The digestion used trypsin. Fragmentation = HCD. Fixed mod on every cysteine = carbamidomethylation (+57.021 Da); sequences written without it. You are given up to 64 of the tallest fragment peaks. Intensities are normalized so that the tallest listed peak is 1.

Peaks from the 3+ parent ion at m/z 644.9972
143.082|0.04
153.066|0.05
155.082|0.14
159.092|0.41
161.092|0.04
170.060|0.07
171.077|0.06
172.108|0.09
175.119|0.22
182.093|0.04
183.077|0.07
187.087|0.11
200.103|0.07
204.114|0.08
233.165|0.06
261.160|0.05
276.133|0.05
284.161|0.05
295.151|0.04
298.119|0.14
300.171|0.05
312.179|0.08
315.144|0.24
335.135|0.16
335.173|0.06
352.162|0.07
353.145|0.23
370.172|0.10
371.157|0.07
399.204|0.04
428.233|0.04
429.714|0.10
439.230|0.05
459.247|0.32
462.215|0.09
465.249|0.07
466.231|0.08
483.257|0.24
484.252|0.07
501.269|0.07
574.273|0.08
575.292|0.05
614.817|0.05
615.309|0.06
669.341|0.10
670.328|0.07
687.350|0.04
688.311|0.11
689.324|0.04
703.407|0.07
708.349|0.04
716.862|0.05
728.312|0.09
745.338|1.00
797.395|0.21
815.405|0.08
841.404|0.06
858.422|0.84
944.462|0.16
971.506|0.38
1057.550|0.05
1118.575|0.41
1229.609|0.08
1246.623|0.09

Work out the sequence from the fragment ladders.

The neutral mass of the precursor (m/z 644.9972, 3+) is 1931.970 Da.

y series | from C-terminus | start H2O + H+ (19.018):
y1 175.119: +156.101 = R
y2 312.179: +137.060 = H
y3 459.247: +147.068 = F
y4 574.273: +115.026 = D
y5 688.311: +114.038 = N
y6 745.338: +57.027 = G
y7 858.422: +113.084 = L/I
y8 971.506: +113.084 = L/I
y9 1118.575: +147.069 = F
y10 1246.623: +128.048 = Q
Subtract the last y ion from the whole peptide (MH+): 686.35 = a gap that this step does not resolve

The b ions, taken from the N-terminus, build up from a proton (1.007):
b2 200.103: +199.096 = tentatively A + Q, order unknown
b 501.269: +301.166 = a gap that this step does not resolve
b 687.350: +186.081 = W
b 815.405: +128.055 = Q

What the steps support is {199.096}{301.166}WQFLLGNDFHR; they leave the rest open. L = Leu or Ile.

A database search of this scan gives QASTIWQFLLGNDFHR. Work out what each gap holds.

Gap 199.096 -> QA (199.096)
Gap 301.166 -> STI (301.164)
Its calculated mass is 1931.964 Da, and the precursor gives 1931.970.

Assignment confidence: 99%
Fragment ions:
* 159.092 = imm. W
* 172.108 = a2
* 175.119 = y1
* 182.093 = b2-H2O
* 183.077 = b2-NH3
* 200.103 = b2
* 233.165 = internal-FL-CO
* 261.160 = internal-FL
* 276.133 = internal-QF
* 295.151 = y2-NH3
* 300.171 = internal-IW
* 312.179 = y2
* 315.144 = internal-WQ
* 370.172 = b4-H2O
* 371.157 = b4-NH3
* 428.233 = internal-IWQ
* 429.714 = y7^2+
* 459.247 = y3
* 462.215 = internal-WQF
* 483.257 = b5-H2O
* 501.269 = b5
* 574.273 = y4
* 614.817 = y10-H2O^2+
* 615.309 = y10-NH3^2+
* 669.341 = b6-H2O
* 687.350 = b6
* 688.311 = y5
* 708.349 = y11-NH3^2+
* 716.862 = y11^2+
* 728.312 = y6-NH3
* 745.338 = y6
* 797.395 = b7-H2O
* 815.405 = b7
* 841.404 = y7-NH3
* 858.422 = y7
* 944.462 = b8-H2O
* 971.506 = y8
* 1057.550 = b9-H2O
* 1118.575 = y9
* 1229.609 = y10-NH3
* 1246.623 = y10